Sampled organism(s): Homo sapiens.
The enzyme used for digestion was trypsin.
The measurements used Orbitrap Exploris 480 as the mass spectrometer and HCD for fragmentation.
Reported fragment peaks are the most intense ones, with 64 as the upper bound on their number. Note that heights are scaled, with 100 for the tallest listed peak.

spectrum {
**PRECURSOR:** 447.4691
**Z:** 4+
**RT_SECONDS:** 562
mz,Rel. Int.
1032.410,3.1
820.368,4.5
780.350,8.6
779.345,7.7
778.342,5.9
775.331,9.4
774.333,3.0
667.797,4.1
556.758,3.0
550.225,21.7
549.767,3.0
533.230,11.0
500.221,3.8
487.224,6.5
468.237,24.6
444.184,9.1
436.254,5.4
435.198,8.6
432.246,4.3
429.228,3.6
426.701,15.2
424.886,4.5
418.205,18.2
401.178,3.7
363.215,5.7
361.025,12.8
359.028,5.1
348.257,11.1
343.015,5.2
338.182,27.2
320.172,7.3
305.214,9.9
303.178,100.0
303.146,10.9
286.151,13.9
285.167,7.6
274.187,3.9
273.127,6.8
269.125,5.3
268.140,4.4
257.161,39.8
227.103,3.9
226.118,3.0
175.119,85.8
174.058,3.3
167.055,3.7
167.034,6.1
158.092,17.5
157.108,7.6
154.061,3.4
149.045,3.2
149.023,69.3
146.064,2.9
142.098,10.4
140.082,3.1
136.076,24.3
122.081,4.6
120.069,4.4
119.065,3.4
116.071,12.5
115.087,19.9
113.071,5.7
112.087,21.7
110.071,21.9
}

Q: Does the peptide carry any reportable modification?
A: Yep: a TMTpro tag on the N-terminus and deamidation on N9.

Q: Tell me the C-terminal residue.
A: Arginine, written R.

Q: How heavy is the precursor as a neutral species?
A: 1785.847 Da, found by subtracting 1.00728 from the m/z and multiplying the difference by 4.

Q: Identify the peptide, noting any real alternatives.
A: (tmtpro)-MGGRNDYRN(deam)DQR, 99%

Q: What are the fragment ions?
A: 175.119 [y1+]; 303.178 [y2+]; 418.205 [y3+]; 533.230 [y4+]; 426.701 [y6++]; 436.254 [b1+]; 468.237 [b6++]; 549.767 [b7++]; 157.108 [y1-H2O+]; 158.092 [y1-NH3+]; 285.167 [y2-H2O+]; 286.151 [y2-NH3+]; 401.178 [y3-NH3+]; 667.797 [y11-NH3++]; 320.172 [internal YR]; 435.198 [internal DYR]; 550.225 [internal DYRN(deam)]; 112.087 [immonium R-NH3]; 136.076 [immonium Y]; 305.214 [intact tag]

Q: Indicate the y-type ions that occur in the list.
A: y1, y2, y3, y4 and y6.

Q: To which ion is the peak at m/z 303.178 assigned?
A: m/z 303.178 is y2+: the last 2 residues (QR), charge 1+.

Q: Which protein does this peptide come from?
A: TATA-binding protein-associated factor 2N (TAF15, Q92804), residues 577 to 588.

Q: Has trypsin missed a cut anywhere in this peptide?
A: Yes, 2; the enzyme did not cut after R4 and R8.